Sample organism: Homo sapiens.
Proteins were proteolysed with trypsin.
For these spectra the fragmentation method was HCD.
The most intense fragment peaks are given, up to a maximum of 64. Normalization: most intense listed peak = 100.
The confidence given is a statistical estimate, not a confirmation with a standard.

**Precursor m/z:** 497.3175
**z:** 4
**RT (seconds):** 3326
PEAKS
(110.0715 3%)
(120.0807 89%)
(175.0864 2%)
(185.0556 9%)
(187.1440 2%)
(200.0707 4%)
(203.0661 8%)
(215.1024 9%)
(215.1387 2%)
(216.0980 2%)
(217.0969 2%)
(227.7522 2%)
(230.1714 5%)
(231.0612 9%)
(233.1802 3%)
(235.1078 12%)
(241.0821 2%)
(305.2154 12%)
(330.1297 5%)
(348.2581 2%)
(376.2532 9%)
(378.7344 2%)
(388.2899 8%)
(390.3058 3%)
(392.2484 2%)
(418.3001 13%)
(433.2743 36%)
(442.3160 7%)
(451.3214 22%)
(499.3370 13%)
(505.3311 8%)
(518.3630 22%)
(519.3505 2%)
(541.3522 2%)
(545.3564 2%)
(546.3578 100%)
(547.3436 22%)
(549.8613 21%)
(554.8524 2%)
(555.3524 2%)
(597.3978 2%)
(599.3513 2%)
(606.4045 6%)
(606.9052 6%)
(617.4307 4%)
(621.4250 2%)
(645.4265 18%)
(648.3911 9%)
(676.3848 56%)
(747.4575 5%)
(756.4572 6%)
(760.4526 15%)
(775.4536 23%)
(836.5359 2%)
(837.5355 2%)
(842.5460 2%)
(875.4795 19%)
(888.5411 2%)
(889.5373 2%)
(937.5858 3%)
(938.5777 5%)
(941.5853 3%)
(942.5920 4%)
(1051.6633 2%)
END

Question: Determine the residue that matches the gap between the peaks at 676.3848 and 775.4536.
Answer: The match is valine (V): gap 99.0688, residue mass 99.0684.

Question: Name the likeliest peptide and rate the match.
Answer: [TMTpro]-LEEVLTNK[TMTpro]K[TMTpro]
Certainty: 0.99

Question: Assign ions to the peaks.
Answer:
- y1, 451.3214
- y2++, 442.3160
- y3++, 499.3370
- y4++, 549.8613
- y5++, 606.4045
- b1, 418.3001
- b2, 547.3436
- b3, 676.3848
- b4, 775.4536
- b5, 888.5411
- y4-NH3++, 541.3522
- y5-H2O++, 597.3978
- a1, 390.3058
- a2, 519.3505
- a3, 648.3911
- a4, 747.4575
- intact tag, 305.2154
- y5++ isotope, 606.9052

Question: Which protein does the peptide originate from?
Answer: Glutathione S-transferase omega-1 (GSTO1, P78417), residues 153 to 161.

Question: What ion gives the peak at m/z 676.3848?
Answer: m/z 676.3848 is due to b3, that is, the first 3 residues (LEE), charge 1+.

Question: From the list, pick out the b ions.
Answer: b1, b2, b3, b4 and b5.